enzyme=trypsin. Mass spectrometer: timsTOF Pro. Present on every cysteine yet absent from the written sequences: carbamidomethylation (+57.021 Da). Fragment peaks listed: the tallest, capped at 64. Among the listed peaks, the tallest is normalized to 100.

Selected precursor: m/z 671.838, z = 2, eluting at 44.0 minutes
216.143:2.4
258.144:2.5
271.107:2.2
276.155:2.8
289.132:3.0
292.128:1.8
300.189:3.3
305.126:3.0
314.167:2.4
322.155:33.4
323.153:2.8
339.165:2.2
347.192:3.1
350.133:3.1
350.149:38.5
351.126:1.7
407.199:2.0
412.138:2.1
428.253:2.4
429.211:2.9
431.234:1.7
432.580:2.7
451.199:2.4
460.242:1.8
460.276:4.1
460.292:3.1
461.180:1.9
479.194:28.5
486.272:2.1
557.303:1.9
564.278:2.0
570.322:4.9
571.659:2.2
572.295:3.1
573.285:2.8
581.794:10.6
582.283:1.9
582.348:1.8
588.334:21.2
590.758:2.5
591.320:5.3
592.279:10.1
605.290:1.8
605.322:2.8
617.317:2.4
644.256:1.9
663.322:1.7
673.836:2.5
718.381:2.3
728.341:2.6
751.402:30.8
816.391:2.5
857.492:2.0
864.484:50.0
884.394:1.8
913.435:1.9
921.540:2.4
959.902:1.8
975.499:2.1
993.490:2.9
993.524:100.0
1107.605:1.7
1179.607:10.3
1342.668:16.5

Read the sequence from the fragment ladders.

Precursor (2+) at m/z 671.838: neutral mass 1341.661 Da.

The y series is read from the C-terminus and starts from water plus a proton (19.018):
y2 276.155: +257.137 = maybe E + K, or R + T; order not shown
y3 347.192: +71.037 = A
y4 460.276: +113.084 = L/I
y5 588.334: +128.058 = Q
y6 751.402: +163.068 = Y
y7 864.484: +113.082 = L/I
y8 993.524: +129.040 = E
y9 1179.607: +186.083 = W
Intact peptide (MH+) less the final y ion: 163.06 = Y

b series, N-terminal residue first, counted from a proton (1.007):
b2 350.149: +349.142 = maybe W + Y; order not shown
b3 479.194: +129.045 = E
b4 592.279: +113.085 = L/I

That gives YWELYQLA(257.137 Da); these steps do not settle the rest. L = Leu or Ile.

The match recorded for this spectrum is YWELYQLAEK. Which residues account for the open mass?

257.137: EK, 257.138 by calculation
Calculated mass 1341.661 Da; observed 1341.661 Da.

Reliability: 99%
Peak annotations: y_2-H2O 258.144, y_2 276.155, internal-YQ 292.128, a_2 322.155, y_3 347.192, b_2 350.149, internal-WEL 429.211, a_3 451.199, y_4 460.276, b_3-H2O 461.180, b_3 479.194, a_4 564.278, y_5-H2O 570.322, y_9-NH3^2 581.794, y_5 588.334, b_4 592.279, precursor-NH3^2 663.322, y_6 751.402, y_7 864.484, y_8 993.524, y_9 1179.607, precursor 1342.668